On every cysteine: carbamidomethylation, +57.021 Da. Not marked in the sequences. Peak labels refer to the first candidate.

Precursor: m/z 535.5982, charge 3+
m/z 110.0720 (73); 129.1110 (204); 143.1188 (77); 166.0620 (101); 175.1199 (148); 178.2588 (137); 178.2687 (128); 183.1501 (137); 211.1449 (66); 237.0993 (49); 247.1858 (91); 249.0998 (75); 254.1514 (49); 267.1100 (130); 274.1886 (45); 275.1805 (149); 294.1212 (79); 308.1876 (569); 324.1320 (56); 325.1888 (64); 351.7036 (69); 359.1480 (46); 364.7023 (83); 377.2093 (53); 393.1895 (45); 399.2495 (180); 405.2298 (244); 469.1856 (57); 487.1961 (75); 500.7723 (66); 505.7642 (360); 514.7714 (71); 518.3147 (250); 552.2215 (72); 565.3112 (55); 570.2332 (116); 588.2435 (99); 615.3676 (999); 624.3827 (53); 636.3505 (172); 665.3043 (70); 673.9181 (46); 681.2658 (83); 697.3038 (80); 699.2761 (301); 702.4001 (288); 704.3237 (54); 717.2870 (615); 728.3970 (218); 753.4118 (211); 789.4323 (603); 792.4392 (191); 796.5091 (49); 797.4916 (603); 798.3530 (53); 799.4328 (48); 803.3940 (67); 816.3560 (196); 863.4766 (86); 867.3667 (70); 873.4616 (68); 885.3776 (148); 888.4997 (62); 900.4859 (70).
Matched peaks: {"175.1199": "y1+ +R", "274.1886": "y2+ +V", "405.2298": "y3+ +M", "518.3147": "y4+ +L", "615.3676": "y5+ +P", "308.1876": "y5++", "702.4001": "y6+ +S", "351.7036": "y6++", "789.4323": "y7+ +S", "888.4997": "y8+ +V", "267.1100": "b2+ +EH", "324.1320": "b3+ +G", "487.1961": "b4+ +Y", "588.2435": "b5+ +T", "717.2870": "b6+ +E", "359.1480": "b6++", "816.3560": "b7+ +V", "249.0998": "b2-H2O+", "469.1856": "b4-H2O+", "570.2332": "b5-H2O+", "699.2761": "b6-H2O+", "798.3530": "b7-H2O+", "885.3776": "b8-H2O+", "183.1501": "internal PL-CO", "211.1449": "internal PL", "110.0720": "imm H"}
Peptide call: EHGYTEVSSPLMVR 99%
Modifications: none; Monoisotopic mass: 1603.7664 Da; Share of listed intensity explained: 56%; Cleavages seen: 12 of 13; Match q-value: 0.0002; Protein's organism: Rhizobium etli; Measured neutral mass: 1603.773 Da; Order taken from the database: E1-H2

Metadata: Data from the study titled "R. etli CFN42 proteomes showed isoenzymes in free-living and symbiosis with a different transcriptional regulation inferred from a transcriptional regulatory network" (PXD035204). The sample was prepared from Rhizobium etli CFN 42. Sample conditions: strain: CFN42; material: bacteroids from root nodules; setting: symbiosis with Phaseolus vulgaris; time: 18 days post-inoculation. The peptides result from digestion with trypsin. Acquired on LTQ with HCD.